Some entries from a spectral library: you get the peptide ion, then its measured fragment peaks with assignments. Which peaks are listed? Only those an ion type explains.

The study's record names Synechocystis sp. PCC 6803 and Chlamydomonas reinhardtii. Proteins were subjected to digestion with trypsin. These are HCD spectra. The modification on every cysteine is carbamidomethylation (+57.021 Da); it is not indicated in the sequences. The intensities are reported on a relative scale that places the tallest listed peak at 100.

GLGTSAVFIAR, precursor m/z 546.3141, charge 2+
120.080 ... 5 (Imm-F)
131.081 ... 7 (int. GT-CO)
143.118 ... 100 (a2)
159.076 ... 8 (int. GT)
171.113 ... 35 (b2)
175.119 ... 11 (y1)
228.134 ... 11 (b3)
246.155 ... 11 (y2)
258.144 ... 6 (int. SAV)
311.171 ... 4 (b4-H2O)
329.183 ... 6 (b4)
359.240 ... 10 (y3)
398.202 ... 4 (b5-H2O)
452.256 ... 11 (y9-H2O²⁺)
469.240 ... 7 (b6-H2O)
506.309 ... 41 (y4)
537.311 ... 8 (precursor-H2O²⁺)
605.373 ... 32 (y5)
676.412 ... 41 (y6)
763.444 ... 69 (y7)
864.492 ... 12 (y8)
903.498 ... 20 (y9-H2O)
921.512 ... 78 (y9)
Est. probability: 99%

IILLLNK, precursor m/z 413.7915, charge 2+
129.102 ... 17 (y1-H2O)
147.113 ... 11 (y1)
199.180 ... 100 (a2)
227.176 ... 48 (b2)
244.129 ... 8 (y2-NH3)
261.156 ... 33 (y2)
340.259 ... 11 (b3)
374.240 ... 30 (y3)
487.322 ... 14 (y4)
600.407 ... 50 (y5)
713.491 ... 21 (y6)
Est. probability: 99%

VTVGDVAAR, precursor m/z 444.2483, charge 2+
129.102 ... 1 (int. VG-CO)
157.097 ... 2 (int. VG)
158.092 ... 2 (y1-NH3)
173.128 ... 67 (a2)
175.118 ... 9 (y1)
183.112 ... 21 (b2-H2O)
201.123 ... 31 (b2)
229.129 ... 3 (y2-NH3)
246.156 ... 2 (y2)
272.123 ... 6 (int. VGD)
282.181 ... 5 (b3-H2O)
300.167 ... 3 (y3-NH3)
317.192 ... 6 (y3)
343.160 ... 2 (int. GDVA)
344.191 ... 2 (y7²⁺)
399.238 ... 3 (y4-NH3)
416.260 ... 34 (y4)
531.286 ... 11 (y5)
571.280 ... 1 (y6-NH3)
588.308 ... 100 (y6)
669.362 ... 1 (y7-H2O)
670.348 ... 2 (y7-NH3)
687.376 ... 96 (y7)
770.417 ... 2 (y8-H2O)
788.423 ... 39 (y8)
Est. probability: 90%

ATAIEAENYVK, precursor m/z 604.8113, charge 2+
145.097 ... 39 (a2)
147.113 ... 11 (y1)
155.081 ... 67 (b2-H2O)
157.133 ... 37 (int. AI-CO)
173.092 ... 41 (b2)
185.128 ... 13 (int. AI)
226.119 ... 100 (b3-H2O)
244.129 ... 19 (b3)
246.180 ... 12 (y2)
409.243 ... 13 (y3)
523.286 ... 14 (y4)
652.331 ... 8 (y5)
723.367 ... 57 (y6)
834.398 ... 16 (y7-H2O)
852.407 ... 82 (y7)
965.491 ... 44 (y8)
1036.527 ... 33 (y9)
Est. probability: 99%